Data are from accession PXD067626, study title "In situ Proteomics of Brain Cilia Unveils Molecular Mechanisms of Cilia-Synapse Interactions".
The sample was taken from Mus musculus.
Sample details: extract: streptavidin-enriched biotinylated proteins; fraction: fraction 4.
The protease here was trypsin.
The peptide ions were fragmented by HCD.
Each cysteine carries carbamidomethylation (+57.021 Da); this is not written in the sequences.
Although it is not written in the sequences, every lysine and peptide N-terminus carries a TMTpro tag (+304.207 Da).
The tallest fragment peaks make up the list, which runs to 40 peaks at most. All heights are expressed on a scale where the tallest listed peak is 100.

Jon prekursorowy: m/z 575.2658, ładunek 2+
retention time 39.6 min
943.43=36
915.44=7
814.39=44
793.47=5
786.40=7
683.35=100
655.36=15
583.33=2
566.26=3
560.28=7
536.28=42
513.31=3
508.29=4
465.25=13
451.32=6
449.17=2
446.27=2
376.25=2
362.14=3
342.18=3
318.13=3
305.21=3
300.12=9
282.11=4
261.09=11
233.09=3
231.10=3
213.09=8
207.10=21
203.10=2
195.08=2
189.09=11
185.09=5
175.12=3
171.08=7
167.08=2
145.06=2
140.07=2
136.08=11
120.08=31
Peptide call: CAFMETS, very likely, 95%
Monoisotopic mass: 1148.5167 Da
Precursor error: +0.3 ppm
Intensity explained: 83%
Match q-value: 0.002
Peak labels: 120.08: Imm-F, 189.09: y2-H2O, 203.10: int. ET-CO, 207.10: y2, 213.09: int. ET-H2O, 231.10: int. ET, 233.09: int. ME-CO, 261.09: int. ME, 305.21: whole tag, 318.13: y3-H2O, 362.14: int. MET, 449.17: y4-H2O, 465.25: b1, 508.29: a2, 536.28: b2, 566.26: prec-H2O++, 655.36: a3, 683.35: b3, 786.40: a4, 814.39: b4, 915.44: a5, 943.43: b5